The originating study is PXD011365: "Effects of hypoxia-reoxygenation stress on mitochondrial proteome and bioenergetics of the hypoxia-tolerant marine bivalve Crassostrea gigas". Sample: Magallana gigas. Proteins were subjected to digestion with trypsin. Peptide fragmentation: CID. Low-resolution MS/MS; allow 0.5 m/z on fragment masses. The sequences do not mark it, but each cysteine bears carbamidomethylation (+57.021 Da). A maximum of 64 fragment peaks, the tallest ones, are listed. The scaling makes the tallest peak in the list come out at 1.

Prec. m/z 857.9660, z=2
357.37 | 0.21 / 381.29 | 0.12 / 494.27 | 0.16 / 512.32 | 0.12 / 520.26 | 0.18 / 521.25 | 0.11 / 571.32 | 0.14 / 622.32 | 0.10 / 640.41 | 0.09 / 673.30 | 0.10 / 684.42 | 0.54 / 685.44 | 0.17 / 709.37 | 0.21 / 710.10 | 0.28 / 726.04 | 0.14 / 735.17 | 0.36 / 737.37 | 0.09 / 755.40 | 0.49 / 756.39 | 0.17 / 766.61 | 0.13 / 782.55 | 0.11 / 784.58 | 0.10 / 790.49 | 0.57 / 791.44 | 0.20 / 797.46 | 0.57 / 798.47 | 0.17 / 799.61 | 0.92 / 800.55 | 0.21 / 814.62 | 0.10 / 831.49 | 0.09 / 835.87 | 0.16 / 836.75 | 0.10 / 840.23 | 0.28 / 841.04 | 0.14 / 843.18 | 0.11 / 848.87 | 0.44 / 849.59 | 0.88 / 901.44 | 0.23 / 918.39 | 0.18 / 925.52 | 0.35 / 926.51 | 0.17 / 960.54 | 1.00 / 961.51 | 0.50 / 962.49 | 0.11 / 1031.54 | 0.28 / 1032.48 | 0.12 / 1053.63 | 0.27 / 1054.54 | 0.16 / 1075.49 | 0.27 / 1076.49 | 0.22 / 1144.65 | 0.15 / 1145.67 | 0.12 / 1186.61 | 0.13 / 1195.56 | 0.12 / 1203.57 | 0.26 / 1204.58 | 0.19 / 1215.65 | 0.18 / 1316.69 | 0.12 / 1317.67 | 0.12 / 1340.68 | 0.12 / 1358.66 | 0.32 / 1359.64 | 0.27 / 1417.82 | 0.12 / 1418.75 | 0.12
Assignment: KIEEALLQKGQETEV (99%)
Mods: none
Formula: C74H127N19O27
Mass error: +1.5 ppm
Backbone bonds with an ion: 9 of 14
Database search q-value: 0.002
Protein's organism: Magallana gigas
Observed mass: 1713.917 Da
Order not fixed by the main ion series: K1-I2, G10-T13
Matched peaks:
y7	790.49
y8 +Q	918.39
y9 +L	1031.54
y10 +L	1144.65
y11 +A	1215.65
y13^2 +EE	737.37
b5	571.32
b6 +L	684.42
b7 +L	797.46
b8 +Q	925.52
b9 +K	1053.63
b13^2	735.17
b14^2 +E	799.61
y8-NH3	901.44
p-H2O^2	848.87
b6 isotope	685.44
y7 isotope	791.44
b7 isotope	798.47
b8 isotope	926.51
y9 isotope	1032.48
b9 isotope	1054.54
y10 isotope	1145.67